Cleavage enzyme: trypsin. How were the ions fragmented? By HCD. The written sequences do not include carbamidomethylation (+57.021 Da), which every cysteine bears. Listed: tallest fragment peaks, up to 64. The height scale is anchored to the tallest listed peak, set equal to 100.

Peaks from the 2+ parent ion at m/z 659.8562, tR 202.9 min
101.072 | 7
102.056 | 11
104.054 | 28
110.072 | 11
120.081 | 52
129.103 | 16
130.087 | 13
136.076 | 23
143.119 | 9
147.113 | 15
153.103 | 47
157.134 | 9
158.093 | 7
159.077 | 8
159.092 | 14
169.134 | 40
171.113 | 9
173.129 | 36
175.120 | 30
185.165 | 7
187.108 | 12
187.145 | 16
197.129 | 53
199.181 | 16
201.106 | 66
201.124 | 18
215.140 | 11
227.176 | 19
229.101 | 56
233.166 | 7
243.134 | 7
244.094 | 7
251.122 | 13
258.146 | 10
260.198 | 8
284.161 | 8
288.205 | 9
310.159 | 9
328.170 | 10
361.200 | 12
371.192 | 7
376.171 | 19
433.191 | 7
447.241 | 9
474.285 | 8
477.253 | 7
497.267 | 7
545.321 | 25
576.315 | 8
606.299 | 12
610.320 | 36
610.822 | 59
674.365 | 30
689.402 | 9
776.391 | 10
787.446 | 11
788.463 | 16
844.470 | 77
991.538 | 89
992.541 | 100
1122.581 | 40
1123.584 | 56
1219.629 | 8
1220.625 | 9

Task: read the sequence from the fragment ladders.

In neutral form, the 2+ precursor at m/z 659.8562 has a mass of 1317.698 Da.

y ladder as read from the C-terminus, with water plus a proton (19.018) as the base:
y1 175.120: +156.102 = R
y2 361.200: +186.080 = W
y3 474.285: +113.085 = L/I
y4 545.321: +71.036 = A
y5 674.365: +129.044 = E
y6 787.446: +113.081 = L/I
y7 844.470: +57.024 = G
y8 991.538: +147.068 = F
y9 1122.581: +131.043 = M
y10 1219.629: +97.048 = P
Mass difference, last y ion to MH+: 99.08 = V

b-ion series, N-terminus onward, starting at 1.007 (a proton):
b2 197.129: +196.122 = a gap consistent with P + V
b3 328.170: +131.041 = M

Result: VPMFGLEAIWR, 1317.690 Da (calculated). Note that the steps do not separate L from I.

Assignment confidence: confident, 99%
Matched peaks:
- 992.541: y8 M+1
- 991.538: y8
- 844.470: y7
- 201.106: internal PM-28
- 229.101: internal PM
- 197.129: b2
- 120.081: imm F
- 169.134: a2
- 1122.581: y9
- 610.320: y10^2
- 175.120: y1
- 674.365: y5
- 104.054: imm M
- 545.321: y4
- 376.171: internal PMF
- 159.092: imm W
- 361.200: y2
- 215.140: internal LE-28
- 102.056: imm E
- 787.446: y6
- 328.170: b3
- 143.119: internal GL-28
- 1220.625: y10 M+1
- 310.159: b3-18
- 171.113: internal GL
- 1219.629: y10
- 474.285: y3
- 433.191: internal PMFG
- 158.093: y1-17
- 243.134: internal LE
- 371.192: internal GLEA